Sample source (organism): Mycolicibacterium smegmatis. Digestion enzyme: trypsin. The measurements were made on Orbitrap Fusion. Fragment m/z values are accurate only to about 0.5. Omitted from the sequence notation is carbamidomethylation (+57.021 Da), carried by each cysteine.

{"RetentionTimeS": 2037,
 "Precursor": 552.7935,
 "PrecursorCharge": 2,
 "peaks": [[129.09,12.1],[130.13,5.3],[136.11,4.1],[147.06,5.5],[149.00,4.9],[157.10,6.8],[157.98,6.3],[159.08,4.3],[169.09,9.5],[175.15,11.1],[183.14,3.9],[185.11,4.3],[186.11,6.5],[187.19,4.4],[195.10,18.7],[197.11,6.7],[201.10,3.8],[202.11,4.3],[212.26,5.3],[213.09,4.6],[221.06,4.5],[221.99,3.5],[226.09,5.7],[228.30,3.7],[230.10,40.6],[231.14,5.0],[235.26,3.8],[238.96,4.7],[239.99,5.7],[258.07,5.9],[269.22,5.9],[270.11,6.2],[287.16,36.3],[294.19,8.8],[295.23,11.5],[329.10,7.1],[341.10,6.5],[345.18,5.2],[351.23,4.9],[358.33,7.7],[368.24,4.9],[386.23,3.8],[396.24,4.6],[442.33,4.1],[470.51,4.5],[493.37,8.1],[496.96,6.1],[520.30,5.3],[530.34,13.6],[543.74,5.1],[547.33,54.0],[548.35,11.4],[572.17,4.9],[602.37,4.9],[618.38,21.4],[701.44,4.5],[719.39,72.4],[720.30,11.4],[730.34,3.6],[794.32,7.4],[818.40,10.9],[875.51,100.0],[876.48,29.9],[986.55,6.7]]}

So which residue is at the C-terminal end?
Arginine, symbol R.

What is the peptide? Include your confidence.
- TQGVTAPAGFR (99%)

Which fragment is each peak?
175.15: y1; 547.33: y5; 618.38: y6; 719.39: y7; 818.40: y8; 875.51: y9; 230.10: b2; 287.16: b3; 386.23: b4; 157.10: y1-H2O; 701.44: y7-H2O; 986.55: y10-NH3; 493.37: y10-H2O^2; 212.26: b2-H2O; 269.22: b3-H2O; 270.11: b3-NH3; 368.24: b4-H2O; 202.11: a2; 358.33: a4; 530.34: y5-NH3 or a6; 548.35: y5 13C; 720.30: y7 13C; 876.48: y9 13C

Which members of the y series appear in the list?
y1, y5, y6, y7, y8 and y9.